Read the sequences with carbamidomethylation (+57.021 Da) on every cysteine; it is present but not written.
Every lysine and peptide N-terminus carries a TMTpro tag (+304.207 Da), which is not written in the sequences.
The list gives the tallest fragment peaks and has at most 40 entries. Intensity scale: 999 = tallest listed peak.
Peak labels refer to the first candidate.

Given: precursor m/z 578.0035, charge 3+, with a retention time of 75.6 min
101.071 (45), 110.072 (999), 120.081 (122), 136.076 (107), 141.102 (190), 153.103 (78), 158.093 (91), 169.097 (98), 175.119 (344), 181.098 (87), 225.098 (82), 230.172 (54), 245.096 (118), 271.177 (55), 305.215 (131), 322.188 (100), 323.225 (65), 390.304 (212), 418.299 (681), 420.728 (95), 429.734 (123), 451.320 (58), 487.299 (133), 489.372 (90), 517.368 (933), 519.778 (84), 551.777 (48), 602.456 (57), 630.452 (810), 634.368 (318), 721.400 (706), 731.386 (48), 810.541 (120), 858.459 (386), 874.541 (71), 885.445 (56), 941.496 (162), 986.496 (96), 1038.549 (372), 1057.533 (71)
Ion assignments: y1 +R 175.119; y4 +AQL 487.299; y5 +F 634.368; y6 +S 721.400; y7 +H 858.459; y7(2+) 429.734; y9(2+) +PM(ox) 551.777; b1 +I 418.299; b2 +V 517.368; b3 +L 630.452; b5 +PM(ox) 874.541; y1-NH3 158.093; y2-NH3 271.177; y7-H2O(2+) 420.728; y8-CH4SO 941.496; y9-CH4SO 1038.549; y9-CH4SO(2+) 519.778; b5-CH4SO 810.541; a1 390.304; a2 489.372; a3 602.456; int HS 225.098; int PM(ox) 245.096; immonium Q 101.071; immonium H 110.072; immonium F 120.081; tag ion 305.215
Possible sequences:
1) IVLPM(ox)HSFAQLR 99%
Modifications: oxidation on M5
Monoisotopic mass: 1730.9826 Da
Explained intensity: 87%
Bond coverage: 8 of 11
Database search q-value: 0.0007

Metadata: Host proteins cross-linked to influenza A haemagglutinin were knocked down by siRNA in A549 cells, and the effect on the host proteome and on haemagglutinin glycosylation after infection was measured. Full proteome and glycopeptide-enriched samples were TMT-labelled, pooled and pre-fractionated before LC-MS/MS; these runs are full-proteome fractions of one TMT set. The sample: organism: Homo sapiens; influenza A virus; strain: A549; material: cells; fraction: F14. The sample was digested using trypsin. Peptides were fragmented with HCD.